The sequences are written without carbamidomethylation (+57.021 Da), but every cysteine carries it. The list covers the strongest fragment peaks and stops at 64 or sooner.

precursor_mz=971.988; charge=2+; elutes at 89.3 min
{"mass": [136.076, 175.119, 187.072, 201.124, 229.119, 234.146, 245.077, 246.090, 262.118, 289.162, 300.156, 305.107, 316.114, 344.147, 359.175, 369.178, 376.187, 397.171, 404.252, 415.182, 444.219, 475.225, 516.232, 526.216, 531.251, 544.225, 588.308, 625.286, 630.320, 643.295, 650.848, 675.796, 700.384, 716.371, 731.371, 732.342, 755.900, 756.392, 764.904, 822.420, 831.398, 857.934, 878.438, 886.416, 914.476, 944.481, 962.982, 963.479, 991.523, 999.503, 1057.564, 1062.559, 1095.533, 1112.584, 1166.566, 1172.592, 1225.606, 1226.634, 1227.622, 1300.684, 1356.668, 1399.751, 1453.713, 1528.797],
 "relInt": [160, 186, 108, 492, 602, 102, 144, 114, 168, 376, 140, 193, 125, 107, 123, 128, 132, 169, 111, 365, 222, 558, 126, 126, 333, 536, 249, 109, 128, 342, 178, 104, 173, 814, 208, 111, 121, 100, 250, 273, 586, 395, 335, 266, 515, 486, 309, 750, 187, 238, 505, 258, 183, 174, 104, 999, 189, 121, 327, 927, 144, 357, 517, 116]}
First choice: N(+0.98)LADEVKDLLDQIGEGGR
Conf.: 0.99
PTMs: deamidation on N1
Elemental formula: C81H135N23O32
Calculated monoisotopic mass: 1941.9643 Da
Explained intensity: 76%
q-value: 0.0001
From protein: Myosin heavy chain, muscle (PSYICH_LOCUS1747, A0A9P0CBR1)
Precursor neutral mass: 1941.961 Da
Residues the ladder does not order: G14-E15
Ion assignments: 175.12 -> y1 +R | 289.16 -> y3 +GG | 475.23 -> y5 +GE | 588.31 -> y6 +I | 716.37 -> y7 +Q | 831.40 -> y8 +D | 944.48 -> y9 +L | 1057.56 -> y10 +L | 1172.59 -> y11 +D | 1300.68 -> y12 +K | 650.85 -> y12²⁺ | 1399.75 -> y13 +V | 700.38 -> y13²⁺ | 1528.80 -> y14 +E | 764.90 -> y14²⁺ | 822.42 -> y15²⁺ +D | 857.93 -> y16²⁺ +A | 914.48 -> y17²⁺ +L | 229.12 -> b2 +N(+0.98)L | 300.16 -> b3 +A | 415.18 -> b4 +D | 544.23 -> b5 +E | 643.30 -> b6 +V | 886.42 -> b8 +KD | 999.50 -> b9 +L | 1112.58 -> b10 +L | 1227.62 -> b11 +D | 755.90 -> y14-H2O²⁺ | 756.39 -> y14-NH3²⁺ | 397.17 -> b4-H2O | 526.22 -> b5-H2O | 625.29 -> b6-H2O | 201.12 -> a2 | 516.23 -> a5 | 962.98 -> precursor-H2O²⁺ | 963.48 -> precursor-NH3²⁺ | 187.07 -> int AD | 245.08 -> int DE | 316.11 -> int ADE | 344.15 -> int DEV

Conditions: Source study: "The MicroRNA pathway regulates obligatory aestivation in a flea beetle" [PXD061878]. Sample from Psylliodes chrysocephalus. Conditions of this sample: material: whole body, adult females (pool of 4). The protease used was trypsin. Instrument: Q Exactive; fragmentation: HCD.